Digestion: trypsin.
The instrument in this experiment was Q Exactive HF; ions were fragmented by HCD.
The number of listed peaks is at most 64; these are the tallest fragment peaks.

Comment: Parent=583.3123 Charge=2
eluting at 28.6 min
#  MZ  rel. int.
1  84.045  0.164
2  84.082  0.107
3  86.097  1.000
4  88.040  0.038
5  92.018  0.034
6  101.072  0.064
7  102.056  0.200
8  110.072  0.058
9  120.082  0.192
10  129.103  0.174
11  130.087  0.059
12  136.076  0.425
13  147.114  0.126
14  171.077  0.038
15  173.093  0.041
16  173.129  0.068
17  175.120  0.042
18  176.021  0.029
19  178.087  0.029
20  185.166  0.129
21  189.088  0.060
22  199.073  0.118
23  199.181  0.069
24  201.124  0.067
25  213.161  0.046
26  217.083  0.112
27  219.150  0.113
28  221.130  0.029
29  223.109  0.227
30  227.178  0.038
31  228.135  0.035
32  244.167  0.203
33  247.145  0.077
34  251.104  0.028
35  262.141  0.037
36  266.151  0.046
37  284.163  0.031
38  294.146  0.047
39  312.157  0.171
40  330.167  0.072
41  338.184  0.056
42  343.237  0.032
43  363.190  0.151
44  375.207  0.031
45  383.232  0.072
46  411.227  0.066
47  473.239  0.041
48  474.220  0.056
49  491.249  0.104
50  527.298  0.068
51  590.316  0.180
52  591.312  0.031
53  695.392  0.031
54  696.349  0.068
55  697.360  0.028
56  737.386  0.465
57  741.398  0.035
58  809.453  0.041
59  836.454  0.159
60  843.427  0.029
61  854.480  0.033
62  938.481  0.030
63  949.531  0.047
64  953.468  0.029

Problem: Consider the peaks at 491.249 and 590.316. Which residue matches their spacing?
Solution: Here the gap is 99.067, a match for valine (V) with its residue mass of 99.068.

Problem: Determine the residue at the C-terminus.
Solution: Lysine [K].

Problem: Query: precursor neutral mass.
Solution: The value is 1164.610 Da, the product of (m/z − 1.00728) and 2.

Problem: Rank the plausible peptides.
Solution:
1. ESLVFVQTDK - 99%

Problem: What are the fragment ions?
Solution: imm E-H2O 84.045; imm K-NH3 84.082; imm L/I 86.097; imm D 88.040; imm Q 101.072; a1 102.056; imm F 120.082; y1-H2O 129.103; y1-NH3 130.087; y1 147.114; SL-CO internal 173.129; LV-CO internal 185.166; a2 189.088; b2-H2O 199.073; SL internal 201.124; LV internal 213.161; b2 217.083; VF-CO internal 219.150; VQ internal 228.135; VF internal 247.145; y2 262.141; b3-H2O 312.157; b3 330.167; y3 363.190; FVQ internal 375.207; b4-H2O 411.227; y4-H2O 473.239; y4-NH3 474.220; y4 491.249; y5 590.316; y6 737.386; y7 836.454; y8 949.531